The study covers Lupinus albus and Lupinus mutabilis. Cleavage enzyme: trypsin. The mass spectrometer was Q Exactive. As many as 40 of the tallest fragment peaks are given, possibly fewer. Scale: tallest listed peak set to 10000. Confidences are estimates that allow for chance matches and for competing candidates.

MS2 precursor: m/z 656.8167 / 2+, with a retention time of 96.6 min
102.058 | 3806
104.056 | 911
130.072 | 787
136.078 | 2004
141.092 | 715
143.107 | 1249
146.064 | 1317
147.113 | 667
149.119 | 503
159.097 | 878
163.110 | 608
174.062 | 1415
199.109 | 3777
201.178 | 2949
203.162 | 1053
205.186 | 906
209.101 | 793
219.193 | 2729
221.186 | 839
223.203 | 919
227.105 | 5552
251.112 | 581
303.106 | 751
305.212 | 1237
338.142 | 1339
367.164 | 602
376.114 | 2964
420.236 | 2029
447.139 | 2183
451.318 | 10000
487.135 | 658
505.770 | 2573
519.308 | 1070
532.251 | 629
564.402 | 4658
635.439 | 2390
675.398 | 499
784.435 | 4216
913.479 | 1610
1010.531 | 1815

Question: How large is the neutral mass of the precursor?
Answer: It is 1311.619 Da, since (m/z − 1.00728) × 2 gives that value.

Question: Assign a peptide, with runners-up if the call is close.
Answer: [Acetyl]-MEPEC[Methylthio]AIK[iTRAQ8plex] (prob. 99%)

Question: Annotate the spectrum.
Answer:
146.064  a1
305.212  whole tag
447.139  int PEC[Methylthio]A
451.318  y1
505.770  y6^2
564.402  y2
635.439  y3
784.435  y4
913.479  y5
1010.531  y6

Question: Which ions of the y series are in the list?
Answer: y1, y2, y3, y4, y5 and y6.

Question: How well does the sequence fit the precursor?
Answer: Error in ppm: +0.7 (calculated m/z 656.8163).